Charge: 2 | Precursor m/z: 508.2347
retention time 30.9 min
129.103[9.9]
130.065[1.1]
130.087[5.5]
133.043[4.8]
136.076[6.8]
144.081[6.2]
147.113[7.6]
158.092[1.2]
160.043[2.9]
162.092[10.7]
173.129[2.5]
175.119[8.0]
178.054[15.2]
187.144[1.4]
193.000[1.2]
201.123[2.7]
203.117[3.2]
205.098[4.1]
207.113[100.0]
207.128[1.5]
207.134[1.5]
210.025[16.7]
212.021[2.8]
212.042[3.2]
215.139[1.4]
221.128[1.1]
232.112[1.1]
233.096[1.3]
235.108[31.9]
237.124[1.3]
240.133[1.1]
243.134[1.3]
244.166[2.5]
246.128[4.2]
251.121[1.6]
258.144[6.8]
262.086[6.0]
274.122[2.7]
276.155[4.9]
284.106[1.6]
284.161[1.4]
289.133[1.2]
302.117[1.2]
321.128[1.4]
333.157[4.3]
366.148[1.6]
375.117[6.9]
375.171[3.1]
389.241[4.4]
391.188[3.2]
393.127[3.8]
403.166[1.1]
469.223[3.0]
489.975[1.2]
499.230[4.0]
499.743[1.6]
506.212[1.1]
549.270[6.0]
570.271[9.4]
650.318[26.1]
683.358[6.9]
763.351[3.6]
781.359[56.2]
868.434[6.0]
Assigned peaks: 147.113 (y1), 276.155 (y2), 389.241 (y3), 549.270 (y4), 650.318 (y5), 781.359 (y6), 391.188 (y6²⁺), 235.108 (b2), 366.148 (b3), 129.103 (y1-H2O), 130.087 (y1-NH3), 258.144 (y2-H2O), 763.351 (y6-H2O), 207.113 (a2), 499.230 (precursor-H2O²⁺), 215.139 (internal-LE-CO), 233.096 (internal-MT), 243.134 (internal-LE), 246.128 (internal-C[+57.0215]L-CO), 262.086 (internal-TC[+57.0215]), 274.122 (internal-C[+57.0215]L), 375.117 (internal-MTC[+57.0215]-H2O), 375.171 (internal-TC[+57.0215]L), 393.127 (internal-MTC[+57.0215]), 403.166 (internal-C[+57.0215]LE), 506.212 (internal-MTC[+57.0215]L), 133.043 (C(cam) immonium)
Best candidate: SFMTC[+57.0215]LEK, probability 99%
Calculated mass: 1014.4514 Da; Intensity explained: 69%; Bond coverage: 6 of 7; Neutral mass: 1014.455 Da; Order taken from the database: S1-F2

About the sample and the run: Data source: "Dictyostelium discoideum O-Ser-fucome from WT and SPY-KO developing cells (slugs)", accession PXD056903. The origin of the sample is Dictyostelium discoideum. Recorded for this sample: strain: AX3; genotype: wild type; treatment: immunoprecipitation with anti-O-Ser-fucose antibody; extract: anti-FOS immunoprecipitate. Digestion enzyme: trypsin. The instrument was Q Exactive Plus, and the fragmentation method was HCD.